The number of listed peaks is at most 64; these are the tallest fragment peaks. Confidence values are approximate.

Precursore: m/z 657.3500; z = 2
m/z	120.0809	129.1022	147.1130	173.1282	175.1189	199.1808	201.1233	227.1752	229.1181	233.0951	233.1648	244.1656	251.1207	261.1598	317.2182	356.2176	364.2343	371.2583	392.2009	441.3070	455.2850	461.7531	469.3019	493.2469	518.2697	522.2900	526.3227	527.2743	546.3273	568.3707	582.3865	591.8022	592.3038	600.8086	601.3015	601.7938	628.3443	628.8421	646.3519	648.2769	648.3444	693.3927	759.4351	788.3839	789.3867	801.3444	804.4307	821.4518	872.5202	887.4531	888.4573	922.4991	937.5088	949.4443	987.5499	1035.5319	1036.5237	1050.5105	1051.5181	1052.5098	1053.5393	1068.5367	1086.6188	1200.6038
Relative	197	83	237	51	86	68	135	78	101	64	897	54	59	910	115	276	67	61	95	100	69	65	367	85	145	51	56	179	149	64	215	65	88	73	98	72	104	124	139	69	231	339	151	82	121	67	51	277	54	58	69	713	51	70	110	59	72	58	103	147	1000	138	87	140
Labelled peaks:
mz,ion
147.11,y1 +K
317.22,y3 +GL
546.33,y5 +TQ
693.39,y6 +F
821.45,y7 +Q
922.50,y8 +T
461.75,y8(2+)
1053.54,y9 +M
527.27,y9(2+)
1200.60,y10 +F
600.81,y10(2+)
261.16,b2 +LF
392.20,b3 +M
493.25,b4 +T
129.10,y1-H2O
804.43,y7-NH3
1035.53,y9-H2O
518.27,y9-H2O(2+)
591.80,y10-H2O(2+)
233.16,a2
648.34,precursor-H2O(2+)
233.10,internal MT
120.08,immonium F
592.30,y10-H2O(2+) 13C
Peptide: LFMTQFTQGLK (very high, 99%)
Modifications: none | Molecular formula: C61H96N14O16S | Calculated monoisotopic mass: 1312.6849 Da | Error: +0.4 ppm | Matched intensity: 61% | Backbone bonds with an ion: 8 of 10 | Measured neutral mass: 1312.685 Da
Further peaks fit a co-eluting peptide: EVVDILTEQLR [z=2] - y1 175.12, b2 229.12, y5 646.35, y6 759.44, y7 872.52, y8 987.55, y9 1086.62

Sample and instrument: Sample details: run type: standard. Ion dissociation was performed by HCD. Material: synthetic peptides.